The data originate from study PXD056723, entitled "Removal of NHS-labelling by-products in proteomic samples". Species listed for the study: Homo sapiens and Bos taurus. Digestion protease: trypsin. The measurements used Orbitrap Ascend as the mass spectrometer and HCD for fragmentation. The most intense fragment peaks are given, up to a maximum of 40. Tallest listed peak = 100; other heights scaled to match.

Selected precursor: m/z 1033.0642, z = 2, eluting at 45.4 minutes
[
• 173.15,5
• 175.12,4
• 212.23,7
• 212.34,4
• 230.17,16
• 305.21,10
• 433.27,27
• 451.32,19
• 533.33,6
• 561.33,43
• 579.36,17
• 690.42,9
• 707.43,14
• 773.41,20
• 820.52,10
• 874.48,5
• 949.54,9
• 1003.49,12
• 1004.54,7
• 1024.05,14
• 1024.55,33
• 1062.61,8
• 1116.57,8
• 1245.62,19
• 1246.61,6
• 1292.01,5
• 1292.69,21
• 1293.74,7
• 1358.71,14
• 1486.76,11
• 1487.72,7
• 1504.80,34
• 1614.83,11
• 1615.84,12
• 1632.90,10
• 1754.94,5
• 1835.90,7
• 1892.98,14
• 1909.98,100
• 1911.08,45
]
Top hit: [TMTpro]-QQPDTELEIQQK[TMTpro]
Confidence: very strong
Alternative assignments: none in contention
PTMs: a TMTpro tag on the N-terminus and a TMTpro tag on K12 | Calculated monoisotopic mass: 2064.1348 Da | Mass error: -10.2 ppm | Explained intensity: 53% | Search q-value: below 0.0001 | Residues whose order the peaks leave open: P3-D4, T5-E6
Marked peaks: 305.21 -> tag ion, 433.27 -> b1, 451.32 -> y1, 533.33 -> a2, 561.33 -> b2, 690.42 -> y3-17, 707.43 -> y3, 773.41 -> b4, 820.52 -> y4, 1003.49 -> b6, 1024.05 -> precursor-18^2, 1024.55 -> precursor-17^2, 1116.57 -> b7, 1245.62 -> b8, 1358.71 -> b9, 1486.76 -> b10, 1504.80 -> y10, 1614.83 -> b11, 1615.84 -> y11-17, 1632.90 -> y11